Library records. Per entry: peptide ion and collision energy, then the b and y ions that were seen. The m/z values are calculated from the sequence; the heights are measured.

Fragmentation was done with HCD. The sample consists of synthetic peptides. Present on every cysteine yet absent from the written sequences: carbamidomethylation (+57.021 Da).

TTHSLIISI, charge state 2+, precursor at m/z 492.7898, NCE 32
110.071   5% = H immonium
132.102   58% = y1+
219.134   100% = y2+
332.218   5% = y3+
340.162   9% = b3+
427.194   19% = b4+
540.278   56% = b5+
653.362   79% = b6+
766.446   19% = b7+
853.478   5% = b8+

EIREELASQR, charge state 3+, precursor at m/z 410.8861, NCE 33
175.119   32% = y1+
195.608   2% = y3++
231.127   2% = y4++
303.178   18% = y2+
390.210   94% = y3+
399.235   5% = b3+
461.247   100% = y4+
494.762   15% = y8++
528.278   10% = b4+
551.304   6% = y9++
574.331   11% = y5+
657.320   42% = b5+
703.373   1% = y6+
770.404   11% = b6+
841.441   1% = b7+

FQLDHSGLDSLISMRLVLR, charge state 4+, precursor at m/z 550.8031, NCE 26
276.134   26% = b2+
321.156   1% = b5++
364.672   2% = b6++
393.182   1% = b7++
437.768   6% = y7++
449.725   2% = b8++
494.310   14% = y8++
507.238   3% = b9++
566.322   9% = y15+++
594.368   14% = y10++
604.665   11% = y16+++
642.359   100% = y17+++
651.882   19% = y11++
685.046   22% = y18+++
708.424   2% = y12++
736.935   11% = y13++
780.451   12% = y14++
785.358   2% = b7+
898.442   2% = b8+

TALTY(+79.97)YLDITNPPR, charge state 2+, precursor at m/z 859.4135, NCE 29
173.092   22% = b2+
175.119   8% = y1+
272.172   8% = y2+
286.176   15% = b3+
369.224   100% = y3+
387.224   11% = b4+
483.267   21% = y4+
584.315   38% = y5+
630.253   7% = b5+
697.399   25% = y6+
716.829   6% = y11++
773.371   10% = y12++
793.317   9% = b6+
812.426   62% = y7+
906.401   3% = b7+
925.510   43% = y8+
1021.428   12% = b8+
1088.573   72% = y9+
1331.603   40% = y10+
1432.651   34% = y11+
1545.735   3% = y12+

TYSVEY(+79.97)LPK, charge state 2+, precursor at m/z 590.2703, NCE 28
147.113   2% = y1+
244.166   13% = y2+
265.118   23% = b2+
352.150   7% = b3+
357.250   4% = y3+
414.699   1% = y6++
539.746   3% = y8++
600.279   11% = y4+
729.322   28% = y5+
828.390   19% = y6+
915.422   100% = y7+
1078.486   2% = y8+

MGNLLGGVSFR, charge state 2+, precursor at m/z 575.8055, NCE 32
175.119   7% = y1+
189.069   8% = b2+
303.112   45% = b3+
322.187   3% = y2+
409.219   7% = y3+
416.196   12% = b4+
508.288   2% = y4+
529.280   1% = b5+
565.309   10% = y5+
622.331   100% = y6+
735.415   70% = y7+
848.499   16% = y8+
962.542   5% = y9+
1019.563   17% = y10+

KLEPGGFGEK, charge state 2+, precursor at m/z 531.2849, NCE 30
147.113   18% = y1+
242.186   9% = b2+
276.155   1% = y2+
333.177   11% = y3+
346.174   3% = y7++
371.229   22% = b3+
480.245   4% = y4+
537.267   5% = y5+
594.288   10% = y6+
691.341   100% = y7+
729.393   1% = b7+
786.414   6% = b8+
820.384   33% = y8+
915.457   12% = b9+
933.468   34% = y9+

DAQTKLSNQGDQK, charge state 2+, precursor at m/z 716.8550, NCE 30
147.113   21% = y1+
187.071   34% = b2+
275.171   60% = y2+
315.130   43% = b3+
390.198   9% = y3+
416.178   26% = b4+
447.220   57% = y4+
509.270   9% = y9++
559.794   36% = y10++
575.278   32% = y5+
623.823   16% = y11++
659.341   17% = y12++
858.432   9% = b8+
986.490   9% = b9+
1017.532   69% = y9+
1118.580   100% = y10+
1158.539   13% = b11+

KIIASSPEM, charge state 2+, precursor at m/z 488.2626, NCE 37
150.058   100% = y1+
242.186   6% = b2+
279.101   6% = y2+
355.270   17% = b3+
376.154   46% = y3+
426.307   11% = b4+
463.186   6% = y4+
513.340   9% = b5+
600.372   54% = b6+
697.424   2% = b7+
826.467   10% = b8+

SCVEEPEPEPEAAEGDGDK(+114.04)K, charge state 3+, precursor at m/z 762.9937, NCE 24
248.070   25% = b2+
347.138   14% = b3+
389.251   2% = y2+
431.699   1% = y7++
467.217   2% = y8++
476.181   12% = b4+
502.736   1% = y9++
561.299   5% = y4+
605.224   22% = b5+
615.784   37% = y11++
676.326   4% = y5+
702.276   2% = b6+
728.831   36% = y13++
733.348   18% = y6+
793.352   2% = y14++
831.319   11% = b7+
841.879   100% = y15++
862.390   11% = y7+
906.400   18% = y16++
933.427   9% = y8+
970.921   26% = y17++
1004.464   6% = y9+
1020.456   25% = y18++
1057.414   11% = b9+
1133.507   1% = y10+
1230.560   13% = y11+
1283.510   2% = b11+
1456.655   5% = y13+